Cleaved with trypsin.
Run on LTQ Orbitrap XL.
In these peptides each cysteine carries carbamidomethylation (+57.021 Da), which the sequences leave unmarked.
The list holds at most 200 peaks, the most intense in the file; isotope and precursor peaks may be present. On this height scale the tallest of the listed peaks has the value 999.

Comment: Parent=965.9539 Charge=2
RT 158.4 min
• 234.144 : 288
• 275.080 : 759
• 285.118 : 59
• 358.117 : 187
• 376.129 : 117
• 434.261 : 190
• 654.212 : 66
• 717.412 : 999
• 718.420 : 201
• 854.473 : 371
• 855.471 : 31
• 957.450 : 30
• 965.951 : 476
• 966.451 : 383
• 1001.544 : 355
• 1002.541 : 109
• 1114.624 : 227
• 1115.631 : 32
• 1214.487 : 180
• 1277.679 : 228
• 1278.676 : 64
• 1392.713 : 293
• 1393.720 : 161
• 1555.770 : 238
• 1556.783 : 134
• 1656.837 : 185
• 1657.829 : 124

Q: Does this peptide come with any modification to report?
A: Modifications to report: none.

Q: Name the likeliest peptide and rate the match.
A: NCTYDYLFHPSVSISK
P(correct): 0.99

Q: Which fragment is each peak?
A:
* 717.412 = y7
* 275.080 = b2
* 965.951 = p++
* 966.451 = p++ 13C
* 854.473 = y8
* 1001.544 = y9
* 1392.713 = y12
* 234.144 = y2
* 1555.770 = y13
* 1277.679 = y11
* 1114.624 = y10
* 718.420 = y7 13C
* 434.261 = y4
* 358.117 = b3-H2O
* 1656.837 = y14
* 1214.487 = b9
* 1393.720 = y12 13C
* 1556.783 = y13 13C
* 1657.829 = y14 13C
* 376.129 = b3
* 1002.541 = y9 13C
* 654.212 = b5
* 1278.676 = y11 13C
* 1115.631 = y10 13C
* 855.471 = y8 13C

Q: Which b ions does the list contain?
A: b2, b3, b5 and b9.

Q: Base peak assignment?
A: Identity of m/z 717.412: y7 - the last 7 residues (PSVSISK), charge 1+.